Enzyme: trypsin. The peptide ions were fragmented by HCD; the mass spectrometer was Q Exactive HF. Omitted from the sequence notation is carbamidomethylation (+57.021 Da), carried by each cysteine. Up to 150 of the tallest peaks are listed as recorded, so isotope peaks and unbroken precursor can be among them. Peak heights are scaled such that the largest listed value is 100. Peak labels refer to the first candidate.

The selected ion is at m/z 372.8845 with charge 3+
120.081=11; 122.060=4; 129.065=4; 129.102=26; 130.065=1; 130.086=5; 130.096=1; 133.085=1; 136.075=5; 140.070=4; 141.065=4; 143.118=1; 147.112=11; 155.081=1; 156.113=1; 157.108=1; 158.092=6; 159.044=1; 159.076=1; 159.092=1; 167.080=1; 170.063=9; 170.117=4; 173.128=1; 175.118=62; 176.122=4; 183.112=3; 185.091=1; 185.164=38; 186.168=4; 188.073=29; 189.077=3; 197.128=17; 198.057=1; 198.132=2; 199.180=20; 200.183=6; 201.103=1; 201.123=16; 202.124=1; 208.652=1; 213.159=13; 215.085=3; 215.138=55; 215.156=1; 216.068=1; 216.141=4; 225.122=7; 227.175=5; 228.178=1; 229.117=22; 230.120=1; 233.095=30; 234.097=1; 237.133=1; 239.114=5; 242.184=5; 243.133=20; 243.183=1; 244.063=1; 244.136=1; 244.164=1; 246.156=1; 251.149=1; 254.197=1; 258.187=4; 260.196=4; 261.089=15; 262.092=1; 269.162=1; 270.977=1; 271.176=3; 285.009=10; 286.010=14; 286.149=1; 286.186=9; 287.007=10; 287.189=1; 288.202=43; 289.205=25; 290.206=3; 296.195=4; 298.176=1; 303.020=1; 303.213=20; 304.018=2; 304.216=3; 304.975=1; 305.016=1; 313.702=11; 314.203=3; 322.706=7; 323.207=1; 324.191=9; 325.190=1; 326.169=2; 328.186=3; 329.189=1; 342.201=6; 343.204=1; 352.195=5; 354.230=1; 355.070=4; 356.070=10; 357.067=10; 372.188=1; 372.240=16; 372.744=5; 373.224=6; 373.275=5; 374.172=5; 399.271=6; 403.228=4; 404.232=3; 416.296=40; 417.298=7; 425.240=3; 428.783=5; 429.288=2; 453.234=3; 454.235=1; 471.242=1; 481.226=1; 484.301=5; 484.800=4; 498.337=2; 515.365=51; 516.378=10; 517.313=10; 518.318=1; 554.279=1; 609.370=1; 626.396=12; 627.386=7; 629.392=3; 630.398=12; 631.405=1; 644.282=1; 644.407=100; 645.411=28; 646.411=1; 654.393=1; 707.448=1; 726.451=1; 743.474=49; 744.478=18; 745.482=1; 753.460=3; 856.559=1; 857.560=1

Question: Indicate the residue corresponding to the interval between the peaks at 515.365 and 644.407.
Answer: Observed difference: 129.042. Matching residue: glutamate (E). Residue mass: 129.043.

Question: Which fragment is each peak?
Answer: {"175.118": "y1 +R", "303.213": "y2 +K", "416.296": "y3 +L", "208.652": "y3++", "515.365": "y4 +V", "258.187": "y4++", "644.407": "y5 +E", "322.706": "y5++", "743.474": "y6 +V", "856.559": "y7 +L", "428.783": "y7++", "261.089": "b2 +ME", "157.108": "y1-H2O", "158.092": "y1-NH3", "286.186": "y2-NH3", "399.271": "y3-NH3", "498.337": "y4-NH3", "626.396": "y5-H2O", "627.386": "y5-NH3", "313.702": "y5-H2O++", "726.451": "y6-NH3", "484.301": "y8-H2O++", "233.095": "a2", "185.164": "int LV-CO", "201.123": "int VE-CO", "213.159": "int LV", "215.138": "int EL-CO", "225.122": "int EL-H2O", "229.117": "int VE", "242.184": "int LK", "243.133": "int EL", "324.191": "int ELV-H2O", "328.186": "int VEV", "342.201": "int ELV", "471.242": "int ELVE", "176.122": "y1 13C", "186.168": "int LV-CO 13C", "202.124": "int VE-CO 13C", "216.141": "int EL-CO 13C", "230.120": "int VE 13C", "234.097": "a2 13C", "244.136": "int EL 13C", "262.092": "b2 13C", "287.189": "y2-NH3 13C", "304.216": "y2 13C", "314.203": "y5-H2O++ 13C", "323.207": "y5++ 13C", "329.189": "int VEV 13C", "343.204": "int ELV 13C", "417.298": "y3 13C", "429.288": "y7++ 13C", "484.800": "y8-H2O++ 13C", "645.411": "y5 13C", "646.411": "y5 13C2", "744.478": "y6 13C", "745.482": "y6 13C2", "857.560": "y7 13C"}

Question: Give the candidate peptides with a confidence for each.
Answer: MELVEVLKR (very strong)